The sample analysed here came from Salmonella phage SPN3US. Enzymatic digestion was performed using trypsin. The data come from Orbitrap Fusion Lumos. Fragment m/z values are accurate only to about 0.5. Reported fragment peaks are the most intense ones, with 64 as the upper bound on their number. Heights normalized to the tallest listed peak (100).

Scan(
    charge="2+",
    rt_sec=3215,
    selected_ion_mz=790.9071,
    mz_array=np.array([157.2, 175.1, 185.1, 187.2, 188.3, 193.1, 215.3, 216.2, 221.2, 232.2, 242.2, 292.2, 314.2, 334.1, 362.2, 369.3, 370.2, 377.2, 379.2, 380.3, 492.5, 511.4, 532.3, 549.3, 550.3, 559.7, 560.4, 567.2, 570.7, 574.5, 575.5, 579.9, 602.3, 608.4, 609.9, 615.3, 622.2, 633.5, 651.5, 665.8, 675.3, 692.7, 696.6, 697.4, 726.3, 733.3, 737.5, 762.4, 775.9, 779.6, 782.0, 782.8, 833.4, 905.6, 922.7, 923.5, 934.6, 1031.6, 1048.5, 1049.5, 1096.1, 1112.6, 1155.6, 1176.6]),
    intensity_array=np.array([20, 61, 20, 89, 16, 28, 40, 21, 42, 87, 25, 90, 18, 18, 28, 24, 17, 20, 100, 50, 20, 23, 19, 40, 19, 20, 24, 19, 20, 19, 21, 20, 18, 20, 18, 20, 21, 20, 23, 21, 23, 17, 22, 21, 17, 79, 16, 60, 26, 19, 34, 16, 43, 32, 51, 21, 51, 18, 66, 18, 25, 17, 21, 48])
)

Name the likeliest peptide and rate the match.
GYALQNTASTQASIR
Confidence in the match: almost certain, 99%
Also possible: -

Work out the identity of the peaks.
- y1, 175.1
- y6, 675.3
- y7, 762.4
- y8, 833.4
- y9, 934.6
- y10, 1048.5
- y11, 1176.6
- b2, 221.2
- b3, 292.2
- y1-H2O, 157.2
- a2, 193.1
- a4, 377.2
- parent-H2O^2+, 782.0
- y10 isotope, 1049.5

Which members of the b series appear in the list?
b2 and b3.

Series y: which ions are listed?
y1, y6, y7, y8, y9, y10 and y11.

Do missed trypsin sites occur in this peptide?
Missed cleavages: none.

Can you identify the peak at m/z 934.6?
Peak m/z 934.6 -> y9: the last 9 residues (TASTQASIR), charge 1+.